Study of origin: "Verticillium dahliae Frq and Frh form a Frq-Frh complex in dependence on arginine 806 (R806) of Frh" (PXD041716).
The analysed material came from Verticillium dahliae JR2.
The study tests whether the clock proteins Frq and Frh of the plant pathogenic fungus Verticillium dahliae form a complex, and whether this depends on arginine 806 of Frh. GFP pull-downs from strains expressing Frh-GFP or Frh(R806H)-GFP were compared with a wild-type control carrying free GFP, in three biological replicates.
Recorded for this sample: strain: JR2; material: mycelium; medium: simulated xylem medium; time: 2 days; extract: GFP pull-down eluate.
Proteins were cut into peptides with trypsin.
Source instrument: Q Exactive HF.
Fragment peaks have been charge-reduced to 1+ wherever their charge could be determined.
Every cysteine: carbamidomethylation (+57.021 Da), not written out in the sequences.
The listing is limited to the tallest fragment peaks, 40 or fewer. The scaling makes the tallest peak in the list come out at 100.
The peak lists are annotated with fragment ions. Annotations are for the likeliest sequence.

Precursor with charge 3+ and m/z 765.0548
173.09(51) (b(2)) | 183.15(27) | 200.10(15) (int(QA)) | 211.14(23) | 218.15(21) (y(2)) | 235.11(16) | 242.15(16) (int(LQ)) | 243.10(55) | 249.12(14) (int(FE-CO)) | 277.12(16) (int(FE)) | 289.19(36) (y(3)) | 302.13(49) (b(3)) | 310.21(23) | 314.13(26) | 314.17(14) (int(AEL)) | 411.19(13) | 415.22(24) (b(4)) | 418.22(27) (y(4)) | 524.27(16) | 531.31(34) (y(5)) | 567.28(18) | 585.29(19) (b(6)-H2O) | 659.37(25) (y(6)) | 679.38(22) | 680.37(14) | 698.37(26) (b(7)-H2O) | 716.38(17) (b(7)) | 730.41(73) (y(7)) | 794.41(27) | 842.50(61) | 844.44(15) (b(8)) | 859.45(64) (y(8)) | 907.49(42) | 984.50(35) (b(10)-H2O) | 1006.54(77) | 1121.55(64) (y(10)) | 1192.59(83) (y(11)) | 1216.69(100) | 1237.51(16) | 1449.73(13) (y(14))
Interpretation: TAELSTLQASVADFEAQLEAAK
Conf.: secure, 99%
Mods: none
Formula: C99H161N25O37
Calculated monoisotopic mass: 2292.1485 Da
Cleavages seen: 14 of 21
Observed mass: 2292.143 Da
Residues the ladder does not order: T1-A2, S5-L7, A9-V11, D13-F14, A21-K22